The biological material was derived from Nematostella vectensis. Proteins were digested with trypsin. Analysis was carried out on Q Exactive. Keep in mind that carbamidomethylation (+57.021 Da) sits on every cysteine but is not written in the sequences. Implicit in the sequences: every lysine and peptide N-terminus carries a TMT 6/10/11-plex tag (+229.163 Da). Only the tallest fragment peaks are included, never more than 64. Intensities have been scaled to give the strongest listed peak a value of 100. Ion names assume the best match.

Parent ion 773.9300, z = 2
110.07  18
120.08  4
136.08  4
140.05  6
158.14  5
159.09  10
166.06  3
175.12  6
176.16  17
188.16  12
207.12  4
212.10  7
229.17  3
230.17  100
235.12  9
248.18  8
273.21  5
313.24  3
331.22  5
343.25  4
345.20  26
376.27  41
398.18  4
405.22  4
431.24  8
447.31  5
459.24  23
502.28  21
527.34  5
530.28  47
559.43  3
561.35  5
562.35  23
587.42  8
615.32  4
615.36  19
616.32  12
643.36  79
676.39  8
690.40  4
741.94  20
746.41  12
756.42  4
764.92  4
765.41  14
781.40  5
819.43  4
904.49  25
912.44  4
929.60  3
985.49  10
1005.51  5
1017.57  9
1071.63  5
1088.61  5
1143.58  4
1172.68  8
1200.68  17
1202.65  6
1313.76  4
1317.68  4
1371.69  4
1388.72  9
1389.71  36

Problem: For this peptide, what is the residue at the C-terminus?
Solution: Residue: lysine (K).

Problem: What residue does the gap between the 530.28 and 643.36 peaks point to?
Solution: The gap equals 113.08 and corresponds to leucine or isoleucine (L/I), which has a residue mass of 113.08.

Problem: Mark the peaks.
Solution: y1 (376.27); y2 (562.35); y3 (676.39); y5 (904.49); y6 (1017.57); y7 (1088.61); y8 (1202.65); b1 (345.20); b2 (459.24); b3 (530.28); b4 (643.36); b7 (985.49); y4-NH3 (756.42); a2 (431.24); a3 (502.28); a4 (615.36); parent-H2O 2+ (764.92); parent-NH3 2+ (765.41); int PN (212.10); int PNW (398.18); W immonium (159.09); whole tag (230.17)

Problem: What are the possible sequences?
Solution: {"DNALMPNWK": "high"}

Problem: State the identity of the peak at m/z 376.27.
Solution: At m/z 376.27 the ion is y1, which denotes the last residue (K), charge 1+.

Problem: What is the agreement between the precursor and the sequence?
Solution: theoretical_mz=773.9262; error=+4.9 ppm.

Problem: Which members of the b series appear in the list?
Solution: b1, b2, b3, b4 and b7.